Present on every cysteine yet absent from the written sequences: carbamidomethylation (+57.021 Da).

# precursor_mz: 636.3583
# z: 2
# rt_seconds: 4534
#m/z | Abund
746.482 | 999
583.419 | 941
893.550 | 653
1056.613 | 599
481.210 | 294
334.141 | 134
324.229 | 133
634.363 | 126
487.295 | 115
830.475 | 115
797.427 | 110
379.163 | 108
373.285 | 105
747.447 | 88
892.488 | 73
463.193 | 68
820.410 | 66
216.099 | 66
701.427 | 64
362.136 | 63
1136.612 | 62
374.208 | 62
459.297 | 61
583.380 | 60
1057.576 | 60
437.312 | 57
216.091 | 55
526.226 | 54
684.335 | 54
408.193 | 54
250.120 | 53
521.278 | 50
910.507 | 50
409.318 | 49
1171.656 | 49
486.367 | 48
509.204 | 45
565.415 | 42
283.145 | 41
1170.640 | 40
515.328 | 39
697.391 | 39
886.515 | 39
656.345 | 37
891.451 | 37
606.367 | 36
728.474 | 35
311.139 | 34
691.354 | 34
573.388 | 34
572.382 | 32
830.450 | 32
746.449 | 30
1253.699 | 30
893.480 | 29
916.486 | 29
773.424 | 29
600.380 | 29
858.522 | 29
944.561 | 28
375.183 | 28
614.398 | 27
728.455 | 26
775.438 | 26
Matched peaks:
* 373.285 = y3
* 486.367 = y4
* 583.419 = y5
* 746.482 = y6
* 893.550 = y7
* 1056.613 = y8
* 216.099 = b2
* 379.163 = b3
* 526.226 = b4
* 362.136 = b3-NH3
* 509.204 = b4-NH3
* 283.145 = int(YF-CO)
* 311.139 = int(YF)
* 324.229 = int(PLL)
* 374.208 = int(YPL)
* 408.193 = int(FYP)
* 437.312 = int(PLLL)
* 487.295 = int(YPLL)
* 521.278 = int(FYPL)
Likeliest peptide: TNYFYPLLLK
Probability: 0.99
Not ruled out: n/a
Modifications: none; Backbone bonds with an ion: 6 of 9; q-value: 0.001; Observed mass: 1270.702 Da; Stretches of unproven order: T1-N2, L8-K10

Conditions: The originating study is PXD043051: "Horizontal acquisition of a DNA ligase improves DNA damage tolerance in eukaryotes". The sample material stems from Adineta vaga. Sample conditions: material: whole animal soluble protein extract. Peptides were produced with trypsin as the protease. MS/MS acquired on timsTOF Pro.